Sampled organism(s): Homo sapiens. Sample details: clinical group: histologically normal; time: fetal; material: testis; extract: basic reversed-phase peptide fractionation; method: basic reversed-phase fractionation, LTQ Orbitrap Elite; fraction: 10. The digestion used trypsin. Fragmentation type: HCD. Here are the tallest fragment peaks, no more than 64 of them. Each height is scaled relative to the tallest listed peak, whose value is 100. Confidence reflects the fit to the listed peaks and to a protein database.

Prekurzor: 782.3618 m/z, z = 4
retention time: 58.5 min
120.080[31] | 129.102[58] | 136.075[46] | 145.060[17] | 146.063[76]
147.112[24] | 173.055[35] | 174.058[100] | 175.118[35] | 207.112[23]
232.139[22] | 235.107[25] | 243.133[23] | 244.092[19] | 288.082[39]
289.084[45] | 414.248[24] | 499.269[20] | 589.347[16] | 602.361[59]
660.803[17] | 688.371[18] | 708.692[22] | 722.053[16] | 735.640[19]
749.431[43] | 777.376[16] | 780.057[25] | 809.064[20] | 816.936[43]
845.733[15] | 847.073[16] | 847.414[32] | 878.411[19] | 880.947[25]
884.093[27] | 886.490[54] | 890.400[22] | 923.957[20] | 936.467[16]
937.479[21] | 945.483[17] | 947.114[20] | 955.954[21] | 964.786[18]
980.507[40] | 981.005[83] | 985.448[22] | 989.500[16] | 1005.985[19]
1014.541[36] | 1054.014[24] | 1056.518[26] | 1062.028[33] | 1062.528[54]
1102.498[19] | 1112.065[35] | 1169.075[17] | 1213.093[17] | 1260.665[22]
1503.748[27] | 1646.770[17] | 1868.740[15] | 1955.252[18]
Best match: (+43.01)-MNGDQNSDVYAQEKQDFVQHFSQIVR, 90%
Modified residues: carbamylation on the N-terminus; Calculated mass: 3125.4261 Da; Matched intensity: 35%; Cleavages seen: 12 of 25; Protein match: Farnesyl pyrophosphate synthase (FDPS, P14324); Position in protein: 67-92; Taxon: Homo sapiens; Measured neutral mass: 3125.418 Da
Matched peaks: y1 (175.118); y5 (602.361); y6 (749.431); y7 (886.490); y8 (1014.541); y10 (1260.665); y11++ (688.371); y12 (1503.748); y14++ (880.947); y16++ (980.507); y17++ (1062.028); y19++ (1169.075); y8-NH3++ (499.269); y15-NH3++ (936.467); imm F (120.080); imm Y (136.075); y16++ isotope (981.005); y17++ isotope (1062.528)